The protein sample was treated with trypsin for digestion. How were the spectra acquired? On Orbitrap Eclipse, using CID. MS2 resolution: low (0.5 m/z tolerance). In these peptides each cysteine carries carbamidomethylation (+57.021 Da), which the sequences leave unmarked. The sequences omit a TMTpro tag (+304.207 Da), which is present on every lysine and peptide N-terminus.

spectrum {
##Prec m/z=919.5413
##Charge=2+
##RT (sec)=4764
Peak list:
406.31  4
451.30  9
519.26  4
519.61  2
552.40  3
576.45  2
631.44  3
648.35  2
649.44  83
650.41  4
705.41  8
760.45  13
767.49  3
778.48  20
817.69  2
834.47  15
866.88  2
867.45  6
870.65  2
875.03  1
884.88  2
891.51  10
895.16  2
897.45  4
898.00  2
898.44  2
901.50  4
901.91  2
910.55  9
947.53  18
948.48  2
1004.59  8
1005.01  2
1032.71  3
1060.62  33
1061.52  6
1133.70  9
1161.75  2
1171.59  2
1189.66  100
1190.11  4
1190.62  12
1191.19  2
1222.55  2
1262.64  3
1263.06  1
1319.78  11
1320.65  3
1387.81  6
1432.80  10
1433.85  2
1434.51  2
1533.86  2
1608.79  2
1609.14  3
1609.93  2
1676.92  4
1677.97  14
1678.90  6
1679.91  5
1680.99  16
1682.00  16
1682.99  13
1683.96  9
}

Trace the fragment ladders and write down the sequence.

Precursor m/z = 919.5413, charge = 2+, neutral mass = 1837.068 Da.

y-ion ladder, read starting at the C-terminus, from H2O plus a proton (19.018):
y1 451.30: +432.28 = K(+304.21)
y2 552.40: +101.10 = T
y3 649.44: +97.04 = P
y4 778.48: +129.04 = E
y5 891.51: +113.03 = L/I
y6 1004.59: +113.08 = L/I
y7 1133.70: +129.11 = E
y8 1262.64: +128.94 = E
y9 1319.78: +57.14 = G
y10 1432.80: +113.02 = L/I
Intact peptide (MH+) less the final y ion: 405.28 = T with the terminal +304.21

b ladder from the N-terminus, baseline proton = 1.007:
b1 406.31: +405.30 = T with the terminal +304.21
b2 519.26: +112.95 = L/I
b3 576.45: +57.19 = G
b4 705.41: +128.96 = E
b5 834.47: +129.06 = E
b6 947.53: +113.06 = L/I
b7 1060.62: +113.09 = L/I
b8 1189.66: +129.04 = E
b10 1387.81: +198.15 = tentatively P + T, or V + V, order unknown
How far from the last b ion to MH+ minus water? 432.25 = K(+304.21)

The sequence assigned to this spectrum is TLGEELLEPTK, and its computed mass is 1837.069 Da. The ladders do not distinguish L from I.

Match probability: 99%
Annotated peaks: b1 = 406.31; y1 = 451.30; b2 = 519.26; y2 = 552.40; b3 = 576.45; y3-H2O = 631.44; y3 = 649.44; y3 iso1 = 650.41; b4 = 705.41; y4-H2O = 760.45; y4 = 778.48; b5 = 834.47; y5 = 891.51; prec-H2O^2 = 910.55; b6 = 947.53; b6 iso1 = 948.48; y6 = 1004.59; a7 = 1032.71; b7 = 1060.62; b7 iso1 = 1061.52; y7 = 1133.70; b8 = 1189.66; y8 = 1262.64; y9 = 1319.78; y9 iso1 = 1320.65; b10 = 1387.81; y10 = 1432.80; y10 iso1 = 1433.85